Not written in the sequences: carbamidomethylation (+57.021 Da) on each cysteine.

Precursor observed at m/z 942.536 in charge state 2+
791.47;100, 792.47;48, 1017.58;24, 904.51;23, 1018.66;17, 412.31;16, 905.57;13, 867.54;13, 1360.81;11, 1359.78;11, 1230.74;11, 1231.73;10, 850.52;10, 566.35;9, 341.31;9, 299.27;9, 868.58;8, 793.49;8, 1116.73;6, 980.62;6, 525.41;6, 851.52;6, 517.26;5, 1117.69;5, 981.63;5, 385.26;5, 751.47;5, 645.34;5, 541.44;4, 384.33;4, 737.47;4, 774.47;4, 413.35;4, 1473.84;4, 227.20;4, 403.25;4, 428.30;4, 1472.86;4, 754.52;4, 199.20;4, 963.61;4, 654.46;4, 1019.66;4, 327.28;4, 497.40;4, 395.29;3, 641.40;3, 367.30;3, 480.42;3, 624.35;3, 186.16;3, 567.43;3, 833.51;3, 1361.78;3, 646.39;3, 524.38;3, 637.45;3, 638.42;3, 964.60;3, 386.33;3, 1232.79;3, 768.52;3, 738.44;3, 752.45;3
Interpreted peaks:
mz,ion
403.25,y3
566.35,y4
791.47,y6
904.51,y7
1017.58,y8
1116.73,y9
1230.74,y10
1359.78,y11
1472.86,y12
227.20,b2
341.31,b3
412.31,b4
525.41,b5
654.46,b6
768.52,b7
867.54,b8
980.62,b9
385.26,y3-H2O
774.47,y6-NH3
395.29,b4-NH3
637.45,b6-NH3
751.47,b7-NH3
850.52,b8-NH3
963.61,b9-NH3
199.20,a2
384.33,a4
497.40,a5
413.35,b4+i
567.43,y4+i
752.45,b7-NH3+i
792.47,y6+i
851.52,b8-NH3+i
868.58,b8+i
905.57,y7+i
964.60,b9-NH3+i
1018.66,y8+i
1117.69,y9+i
1231.73,y10+i
1360.81,y11+i
1473.84,y12+i
Plausible peptides:
#1 LLNALENVIIPQYQQK: almost certain
PTMs: none | Molecular formula: C86H142N22O25 | Calculated mass: 1883.0516 Da | Cleavages seen: 11 of 15 | Protein match: A-type ATP synthase subunit D (atpD, A9A2Q8) | Neutral mass: 1883.057 Da | Stretches of unproven order: P11-Q12, Q14-K16

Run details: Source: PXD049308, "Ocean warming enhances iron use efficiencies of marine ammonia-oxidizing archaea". Sample source (organism): Nitrosopumilus maritimus SCM1. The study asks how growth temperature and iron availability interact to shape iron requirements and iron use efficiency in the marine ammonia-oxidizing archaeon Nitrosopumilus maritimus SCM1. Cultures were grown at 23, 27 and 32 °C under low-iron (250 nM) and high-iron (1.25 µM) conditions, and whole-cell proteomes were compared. Sample details: strain: SCM1; material: whole cells; medium: trace metal clean medium with 1 mM ammonia. The sample was digested using trypsin. MS instrument: Orbitrap Fusion. The fragment scans are low resolution (about ±0.5 m/z).